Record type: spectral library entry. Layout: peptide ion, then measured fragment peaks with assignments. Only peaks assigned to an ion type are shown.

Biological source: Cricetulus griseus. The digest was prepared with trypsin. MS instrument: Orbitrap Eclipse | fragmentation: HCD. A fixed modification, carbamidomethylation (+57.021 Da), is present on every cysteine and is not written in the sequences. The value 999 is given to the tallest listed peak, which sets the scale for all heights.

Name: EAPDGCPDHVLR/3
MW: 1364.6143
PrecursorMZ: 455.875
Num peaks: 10
173.092 452 a(2)
175.119 673 y(1)
183.075 196 b(2)-H2O
368.712 303 y(6)++
389.184 999 y(10)+++
477.233 213 y(8)++
524.331 230 y(4)
534.747 456 y(9)++
583.271 210 y(10)++
736.408 728 y(6)
Certainty: 0.99